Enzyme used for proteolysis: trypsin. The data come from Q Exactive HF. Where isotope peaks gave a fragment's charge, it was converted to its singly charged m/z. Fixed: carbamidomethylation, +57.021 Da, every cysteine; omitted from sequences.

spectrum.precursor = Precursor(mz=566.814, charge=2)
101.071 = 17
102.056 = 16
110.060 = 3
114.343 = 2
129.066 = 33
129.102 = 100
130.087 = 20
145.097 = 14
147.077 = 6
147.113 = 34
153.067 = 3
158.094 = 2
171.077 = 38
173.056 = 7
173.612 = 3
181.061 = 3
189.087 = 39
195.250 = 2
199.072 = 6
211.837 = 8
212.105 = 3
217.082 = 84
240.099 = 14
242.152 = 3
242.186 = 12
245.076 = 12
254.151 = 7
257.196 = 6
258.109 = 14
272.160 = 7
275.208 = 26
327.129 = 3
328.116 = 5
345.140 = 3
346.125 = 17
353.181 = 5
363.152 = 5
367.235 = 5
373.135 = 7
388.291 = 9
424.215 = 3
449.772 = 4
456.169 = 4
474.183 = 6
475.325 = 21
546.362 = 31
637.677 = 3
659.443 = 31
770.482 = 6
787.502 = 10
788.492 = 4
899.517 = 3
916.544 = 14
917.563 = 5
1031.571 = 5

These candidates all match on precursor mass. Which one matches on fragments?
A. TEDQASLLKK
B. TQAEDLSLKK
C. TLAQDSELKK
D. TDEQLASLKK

D, TDEQLASLKK. Matched b and y ions stand at 8 for A, 5 for B, 4 for C and 12 for D.

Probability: 99%
Peaks accounted for: 129.102 = y1-H2O, 217.082 = b2, 189.087 = a2, 147.113 = y1, 659.443 = y6, 546.362 = y5, 275.208 = y2, 475.325 = y4, 130.087 = y1-NH3, 101.071 = Q immonium, 346.125 = b3, 102.056 = E immonium, 258.109 = int. EQ, 916.544 = y8, 240.099 = int. EQ-H2O, 245.076 = int. DE, 242.186 = int. LK, 787.502 = y7, 388.291 = y3, 373.135 = int. DEQ, 272.160 = int. LAS, 254.151 = int. LAS-H2O, 199.072 = b2-H2O, 770.482 = y7-NH3, 474.183 = b4, 257.196 = y2-H2O, 328.116 = b3-H2O, 1031.571 = y9, 449.772 = y8-H2O++, 456.169 = b4-H2O, 242.152 = int. QL, 899.517 = y8-NH3